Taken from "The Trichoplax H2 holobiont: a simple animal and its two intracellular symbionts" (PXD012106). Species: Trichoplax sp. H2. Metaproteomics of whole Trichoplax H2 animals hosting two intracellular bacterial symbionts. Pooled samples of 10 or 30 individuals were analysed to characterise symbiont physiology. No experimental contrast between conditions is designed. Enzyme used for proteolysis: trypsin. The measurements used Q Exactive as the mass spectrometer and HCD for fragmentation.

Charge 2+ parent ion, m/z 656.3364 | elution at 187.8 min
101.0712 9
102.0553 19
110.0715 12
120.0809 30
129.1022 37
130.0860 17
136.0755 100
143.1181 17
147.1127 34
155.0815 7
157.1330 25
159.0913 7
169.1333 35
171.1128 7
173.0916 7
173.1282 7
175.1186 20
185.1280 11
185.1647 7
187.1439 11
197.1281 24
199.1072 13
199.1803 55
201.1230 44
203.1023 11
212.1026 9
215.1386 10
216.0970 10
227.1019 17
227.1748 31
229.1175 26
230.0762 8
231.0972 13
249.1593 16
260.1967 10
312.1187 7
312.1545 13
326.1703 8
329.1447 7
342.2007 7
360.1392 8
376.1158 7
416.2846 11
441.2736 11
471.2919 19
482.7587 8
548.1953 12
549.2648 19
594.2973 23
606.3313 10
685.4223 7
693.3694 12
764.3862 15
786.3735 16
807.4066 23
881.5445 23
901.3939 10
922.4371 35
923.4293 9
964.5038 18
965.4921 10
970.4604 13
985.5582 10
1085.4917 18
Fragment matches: Imm-Y = 136.0755; a2 = 201.1230; y1-H2O = 129.1022; y1 = 147.1127; b2 = 229.1175; y7 = 807.4066; y1-NH3 = 130.0860; y8 = 970.4604; b3 = 342.2007
Best match: DILYC[Carbamidomethyl]TLNTAK, 90%
Mods: carbamidomethylation on C5
Formula: C57H94N14O19S
Intensity explained: 27%
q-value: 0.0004